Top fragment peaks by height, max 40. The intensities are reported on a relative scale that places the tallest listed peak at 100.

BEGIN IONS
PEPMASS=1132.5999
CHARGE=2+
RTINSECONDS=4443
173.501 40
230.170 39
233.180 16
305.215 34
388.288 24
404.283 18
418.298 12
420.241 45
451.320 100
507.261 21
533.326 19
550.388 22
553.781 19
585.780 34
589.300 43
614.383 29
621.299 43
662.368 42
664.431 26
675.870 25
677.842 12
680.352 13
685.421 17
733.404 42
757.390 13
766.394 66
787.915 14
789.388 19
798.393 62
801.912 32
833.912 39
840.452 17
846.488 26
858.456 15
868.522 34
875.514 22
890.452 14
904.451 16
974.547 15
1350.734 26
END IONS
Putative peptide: (tmtpro)-DLEALQSQQDFAYK(tmtpro) (confidence 90%)
Elemental formula: C89[13C]14H160N20[15N]4O32; Precursor error: -5.7 ppm; Matched intensity: 32%; From protein: GRIP and coiled-coil domain-containing protein 2 (Gcc2, D3ZZL9); Taxon: Rattus norvegicus; Observed mass: 2263.185 Da; Order not fixed by the main ion series: S7-F11
Identified fragments:
305.215 whole tag
420.241 b1+
451.320 y1+
533.326 b2+
614.383 y2+
662.368 b3+
685.421 y3+
733.404 b4+
846.488 b5+
974.547 b6+

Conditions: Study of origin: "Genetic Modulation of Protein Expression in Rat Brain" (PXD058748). The sample was prepared from Rattus norvegicus. Sample details: material: whole brain. Cleaved with trypsin. Peptides were fragmented with HCD and the spectra were recorded on Orbitrap Fusion.